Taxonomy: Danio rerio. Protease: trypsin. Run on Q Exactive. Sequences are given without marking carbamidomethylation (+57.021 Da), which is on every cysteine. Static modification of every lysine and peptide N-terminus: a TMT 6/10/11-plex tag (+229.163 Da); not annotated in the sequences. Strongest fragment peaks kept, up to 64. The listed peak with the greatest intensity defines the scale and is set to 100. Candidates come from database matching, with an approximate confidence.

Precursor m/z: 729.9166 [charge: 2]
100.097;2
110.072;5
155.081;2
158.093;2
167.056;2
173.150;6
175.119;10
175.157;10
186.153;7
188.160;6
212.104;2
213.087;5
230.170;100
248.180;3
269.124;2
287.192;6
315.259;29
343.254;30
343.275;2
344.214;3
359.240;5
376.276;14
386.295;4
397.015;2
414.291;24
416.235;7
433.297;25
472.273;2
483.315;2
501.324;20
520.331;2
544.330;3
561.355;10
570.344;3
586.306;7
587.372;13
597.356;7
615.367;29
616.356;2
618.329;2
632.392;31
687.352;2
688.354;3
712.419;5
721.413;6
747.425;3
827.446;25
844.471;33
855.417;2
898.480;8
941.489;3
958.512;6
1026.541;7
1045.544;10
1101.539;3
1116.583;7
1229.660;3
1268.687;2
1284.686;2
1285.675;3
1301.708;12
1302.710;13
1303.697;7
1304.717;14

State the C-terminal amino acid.
K (lysine).

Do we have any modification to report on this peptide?
Nope.

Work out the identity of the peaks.
212.10 int NP; 213.09 int PD; 230.17 intact tag; 315.26 a1; 343.25 b1; 376.28 y1; 386.30 a2; 414.29 b2; 433.30 y2; 483.32 b3-18; 501.32 b3; 544.33 y3-17; 561.36 y3; 587.37 a4; 597.36 b4-18; 615.37 b4; 632.39 y4; 712.42 b5; 747.43 y5; 827.45 b6; 844.47 y6; 898.48 b7; 941.49 y7-17; 958.51 y7; 1026.54 b8; 1045.54 y8; 1116.58 y9

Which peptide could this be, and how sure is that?
LASNPDAQGK [very high, 99%]

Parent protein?
Serine (Or cysteine) proteinase inhibitor, clade A (Alpha-1 antiproteinase, antitrypsin), member 1, like precursor (serpina1l, A0A8N7V0N1), residues 81 to 90.

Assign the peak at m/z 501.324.
The ion b3 accounts for m/z 501.324: the first 3 residues (LAS), charge 1+.

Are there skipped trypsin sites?
No.

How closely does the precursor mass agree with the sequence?
m/z (calc) = 729.9195; error = -3.9 ppm.